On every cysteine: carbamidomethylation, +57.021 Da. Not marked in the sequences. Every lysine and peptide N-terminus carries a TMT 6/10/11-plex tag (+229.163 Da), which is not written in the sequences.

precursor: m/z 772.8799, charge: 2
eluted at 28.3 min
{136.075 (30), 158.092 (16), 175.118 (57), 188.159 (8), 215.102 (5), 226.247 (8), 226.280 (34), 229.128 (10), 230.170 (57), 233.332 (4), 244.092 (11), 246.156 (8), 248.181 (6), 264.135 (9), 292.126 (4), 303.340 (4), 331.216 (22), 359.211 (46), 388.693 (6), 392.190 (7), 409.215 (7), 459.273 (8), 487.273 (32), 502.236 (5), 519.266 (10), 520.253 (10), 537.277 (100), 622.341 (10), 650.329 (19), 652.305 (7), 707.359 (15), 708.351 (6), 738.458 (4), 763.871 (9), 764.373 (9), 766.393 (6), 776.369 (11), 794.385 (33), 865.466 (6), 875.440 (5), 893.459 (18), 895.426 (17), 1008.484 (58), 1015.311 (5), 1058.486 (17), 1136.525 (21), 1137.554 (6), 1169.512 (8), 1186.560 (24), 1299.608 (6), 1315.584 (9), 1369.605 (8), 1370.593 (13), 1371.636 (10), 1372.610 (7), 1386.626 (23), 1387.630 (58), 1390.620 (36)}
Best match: EQYGSVDQYAR
Certainty: very strong, 99%
Modified residues: only the fixed ones | Elemental formula: C64[13C]4H102N17[15N]O23 | Share of listed intensity explained: 74% | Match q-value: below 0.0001 | Protein match: HEAT repeat-containing protein 6 (HEATR6, Q6AI08) | Neutral mass: 1543.745 Da
Peak identities:
y1+	175.12
y2+	246.16
y3+	409.22
y4+	537.28
y5+	652.31
y8+	895.43
y9+	1058.49
y10+	1186.56
b1+	359.21
b2+	487.27
b3+	650.33
b4+	707.36
b5+	794.39
b6+	893.46
b7+	1008.48
b8+	1136.53
b9+	1299.61
y1-NH3+	158.09
y2-NH3+	229.13
y3-NH3+	392.19
y4-H2O+	519.27
y4-NH3+	520.25
y10-NH3+	1169.51
b5-H2O+	776.37
b6-H2O+	875.44
a1+	331.22
a2+	459.27
a3+	622.34
a5+	766.39
a6+	865.47
precursor-H2O++	763.87
precursor-NH3++	764.37
internal VD	215.10
internal DQ	244.09
internal QY-CO	264.14
internal QY	292.13
imm Y	136.08
whole tag	230.17

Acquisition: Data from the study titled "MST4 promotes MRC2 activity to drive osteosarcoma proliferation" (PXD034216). Sample source (organism): Homo sapiens. Recorded for this sample: strain: SaOS-2; material: osteosarcoma cells; tmt mix: MST4 overexpression and empty vector control, three replicates each. The sample was digested using trypsin. Note that the data were acquired on Orbitrap Fusion with HCD fragmentation.